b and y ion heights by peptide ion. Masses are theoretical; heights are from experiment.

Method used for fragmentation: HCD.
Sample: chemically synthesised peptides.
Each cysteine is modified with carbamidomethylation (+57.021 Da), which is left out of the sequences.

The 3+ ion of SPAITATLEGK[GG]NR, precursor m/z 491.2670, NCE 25
175.12 40 y(1)
185.09 210 b(2)
256.13 250 b(3)
266.15 60 y(3)^2+
289.16 130 y(2)
294.66 160 y(4)^2+
359.19 110 y(5)^2+
369.21 210 b(4)
415.73 160 y(6)^2+
466.25 120 y(7)^2+
470.26 70 b(5)
501.77 70 y(8)^2+
531.30 130 y(3)
541.30 100 b(6)
552.29 280 y(9)^2+
588.32 999 y(4)
608.84 130 y(10)^2+
642.35 310 b(7)
644.35 250 y(11)^2+
692.88 50 y(12)^2+
717.36 769 y(5)
755.43 80 b(8)
830.45 150 y(6)
884.47 20 b(9)
931.50 90 y(7)
1002.53 30 y(8)
1103.58 30 y(9)

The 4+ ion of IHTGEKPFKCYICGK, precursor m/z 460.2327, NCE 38
147.11 190 y(1)
204.13 350 y(2)
251.15 689 b(2)
352.20 80 b(3)
364.16 999 y(3)
391.52 50 y(9)^3+
434.22 10 y(10)^3+
464.72 80 y(7)^2+
477.25 340 y(4)
492.26 60 b(12)^3+
538.26 140 b(5)
575.61 20 y(14)^3+
586.78 160 y(9)^2+
640.31 190 y(5)
650.83 40 y(10)^2+
666.36 20 b(6)
743.86 20 y(12)^2+
794.39 20 y(13)^2+
800.34 310 y(6)
928.44 150 y(7)
1075.51 70 y(8)
1172.56 70 y(9)

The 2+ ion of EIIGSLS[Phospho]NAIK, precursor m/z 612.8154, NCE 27
147.11 280 y(1)
243.13 689 b(2)
260.20 130 y(2)
356.22 100 b(3)
413.24 50 b(4)
445.28 70 y(4)
491.75 539 y(9)^2+
613.36 799 b(6)
725.36 90 y(6)
812.39 190 y(7)
869.41 999 y(8)
982.50 599 y(9)

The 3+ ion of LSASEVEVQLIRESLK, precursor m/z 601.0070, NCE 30
147.11 50 y(1)
201.12 190 b(2)
260.20 10 y(2)
347.23 10 y(3)
359.19 20 b(4)
493.80 20 y(8)^2+
543.34 50 y(9)^2+
607.86 120 y(10)^2+
632.37 50 y(5)
657.39 220 y(11)^2+
721.91 180 y(12)^2+
745.46 30 y(6)
765.43 539 y(13)^2+
800.95 969 y(14)^2+
844.46 999 y(15)^2+
858.54 40 y(7)
986.60 60 y(8)
1085.67 50 y(9)
1214.71 50 y(10)
1313.78 10 y(11)
1454.78 10 b(13)

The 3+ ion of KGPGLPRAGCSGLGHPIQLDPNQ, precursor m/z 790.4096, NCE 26
147.08 210 y(1)
186.12 20 b(2)
261.12 90 y(2)
358.17 649 y(3)
453.28 40 b(5)
473.20 90 y(4)
626.33 20 b(13)^2+
654.85 30 b(14)^2+
723.38 410 b(15)^2+
771.90 40 b(16)^2+
828.44 210 b(17)^2+
892.47 160 b(18)^2+
924.48 60 y(8)
949.01 150 b(19)^2+
958.97 20 y(18)^2+
1006.53 999 b(20)^2+
1055.05 30 b(21)^2+
1092.55 30 y(21)^2+
1112.08 140 b(22)^2+
1121.06 60 y(22)^2+
1445.74 20 b(15)